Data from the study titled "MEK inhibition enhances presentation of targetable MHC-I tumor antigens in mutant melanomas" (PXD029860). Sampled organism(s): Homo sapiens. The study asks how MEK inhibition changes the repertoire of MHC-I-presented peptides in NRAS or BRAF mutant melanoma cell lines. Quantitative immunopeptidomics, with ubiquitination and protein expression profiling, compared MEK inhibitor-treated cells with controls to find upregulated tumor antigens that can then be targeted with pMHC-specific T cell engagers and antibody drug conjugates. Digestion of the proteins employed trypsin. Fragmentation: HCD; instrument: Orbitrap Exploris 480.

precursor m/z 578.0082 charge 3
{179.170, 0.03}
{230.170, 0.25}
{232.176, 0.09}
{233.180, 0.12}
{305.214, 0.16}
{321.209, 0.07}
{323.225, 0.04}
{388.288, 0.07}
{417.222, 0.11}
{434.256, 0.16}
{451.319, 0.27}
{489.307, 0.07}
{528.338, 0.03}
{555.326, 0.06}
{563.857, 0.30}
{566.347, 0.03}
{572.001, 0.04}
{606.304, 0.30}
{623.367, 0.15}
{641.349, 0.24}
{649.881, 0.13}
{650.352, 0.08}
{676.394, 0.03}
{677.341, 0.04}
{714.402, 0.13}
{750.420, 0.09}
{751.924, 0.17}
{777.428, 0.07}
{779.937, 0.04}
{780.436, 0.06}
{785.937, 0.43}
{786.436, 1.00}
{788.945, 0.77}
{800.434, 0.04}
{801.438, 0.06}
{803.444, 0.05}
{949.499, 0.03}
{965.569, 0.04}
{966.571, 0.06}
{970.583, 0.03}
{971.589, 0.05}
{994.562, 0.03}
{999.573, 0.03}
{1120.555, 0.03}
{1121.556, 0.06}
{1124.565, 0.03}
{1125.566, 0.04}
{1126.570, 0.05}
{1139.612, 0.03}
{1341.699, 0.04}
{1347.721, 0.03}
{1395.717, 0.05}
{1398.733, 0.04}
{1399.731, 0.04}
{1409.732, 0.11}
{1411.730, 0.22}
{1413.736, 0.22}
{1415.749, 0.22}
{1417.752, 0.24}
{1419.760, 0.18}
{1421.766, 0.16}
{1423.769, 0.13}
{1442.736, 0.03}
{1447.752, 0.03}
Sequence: (tmtpro)-EGDAK(tmtpro)GDK(tmtpro) (0.99)
Modified residues: a TMTpro tag on the N-terminus, a TMTpro tag on K5 and a TMTpro tag on K8
Mass error: +2.5 ppm
Matched intensity: 24%
Backbone bonds with an ion: 6 of 7
Source protein: Non-histone chromosomal protein HMG-17 (HMGN2, P05204)
Organism: Homo sapiens
Neutral mass: 1731.003 Da
Cleavage: one end was not made by the enzyme
Peak labels: tag ion 305.214, b1 434.256, y1 451.319, y4++ 528.338, b5++ 555.326, y5++ 563.857, y2 566.347, precursor-H2O+++ 572.001, b3 606.304, y3 623.367, b7++ 641.349, y7++ 649.881, int GDAK(tmtpro) 676.394, b4 677.341